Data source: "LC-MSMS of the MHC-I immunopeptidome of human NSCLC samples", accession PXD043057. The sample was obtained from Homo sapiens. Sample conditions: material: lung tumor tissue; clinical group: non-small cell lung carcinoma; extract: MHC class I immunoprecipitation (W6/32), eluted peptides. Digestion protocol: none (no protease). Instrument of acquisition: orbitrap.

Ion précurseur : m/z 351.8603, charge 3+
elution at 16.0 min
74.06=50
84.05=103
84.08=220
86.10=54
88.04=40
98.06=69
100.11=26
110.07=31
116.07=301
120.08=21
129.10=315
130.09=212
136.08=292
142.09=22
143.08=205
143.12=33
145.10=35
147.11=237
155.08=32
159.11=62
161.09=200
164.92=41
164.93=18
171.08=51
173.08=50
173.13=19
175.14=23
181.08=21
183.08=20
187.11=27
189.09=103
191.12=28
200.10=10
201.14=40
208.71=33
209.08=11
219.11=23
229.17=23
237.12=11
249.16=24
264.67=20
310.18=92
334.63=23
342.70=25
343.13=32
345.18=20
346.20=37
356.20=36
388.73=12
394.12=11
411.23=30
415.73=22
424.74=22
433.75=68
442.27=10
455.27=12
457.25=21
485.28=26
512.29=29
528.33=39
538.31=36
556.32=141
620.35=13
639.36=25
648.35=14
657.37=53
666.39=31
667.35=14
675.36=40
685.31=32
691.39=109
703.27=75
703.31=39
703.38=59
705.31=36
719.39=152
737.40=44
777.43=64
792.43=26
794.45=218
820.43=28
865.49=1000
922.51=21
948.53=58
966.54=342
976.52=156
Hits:
- STAQRVTYK	very high
Modifications: none; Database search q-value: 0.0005; Precursor neutral mass: 1052.559 Da; Order not fixed by the main ion series: R5-V6
Marked peaks:
74.06,y1^2+
84.05,imm Q-NH3
84.08,imm K-NH3
129.10,y1-H2O
130.09,y1-NH3
136.08,imm Y
147.11,y1
161.09,a2
171.08,b2-H2O
189.09,b2
200.10,internal AQ
310.18,y2
356.20,internal AQR
388.73,y6-H2O^2+
411.23,y3
424.74,y7-NH3^2+
455.27,internal AQRV
457.25,internal TAQR
485.28,internal QRVT
666.39,y5
777.43,y6-NH3
794.45,y6
865.49,y7
948.53,y8-H2O
966.54,y8